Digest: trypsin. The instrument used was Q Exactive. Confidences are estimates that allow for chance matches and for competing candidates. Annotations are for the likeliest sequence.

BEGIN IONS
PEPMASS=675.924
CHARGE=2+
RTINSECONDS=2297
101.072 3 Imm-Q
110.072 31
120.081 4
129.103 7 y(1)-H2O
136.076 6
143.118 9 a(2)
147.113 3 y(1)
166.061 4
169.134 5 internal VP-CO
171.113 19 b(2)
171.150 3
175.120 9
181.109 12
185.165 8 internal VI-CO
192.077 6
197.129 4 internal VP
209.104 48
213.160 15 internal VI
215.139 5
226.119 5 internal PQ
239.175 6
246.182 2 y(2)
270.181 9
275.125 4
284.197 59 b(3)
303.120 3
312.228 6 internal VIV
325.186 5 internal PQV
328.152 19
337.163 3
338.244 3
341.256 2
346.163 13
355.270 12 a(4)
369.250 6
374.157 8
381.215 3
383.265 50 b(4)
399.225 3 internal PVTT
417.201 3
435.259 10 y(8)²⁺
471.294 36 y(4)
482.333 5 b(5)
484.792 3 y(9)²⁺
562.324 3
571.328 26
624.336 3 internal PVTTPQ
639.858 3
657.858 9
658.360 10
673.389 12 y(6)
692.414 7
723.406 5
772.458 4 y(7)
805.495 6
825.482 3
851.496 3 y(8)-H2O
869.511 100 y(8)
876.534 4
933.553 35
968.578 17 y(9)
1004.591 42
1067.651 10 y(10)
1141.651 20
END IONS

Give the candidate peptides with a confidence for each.
AVIVVPVTTPQVK, 0.99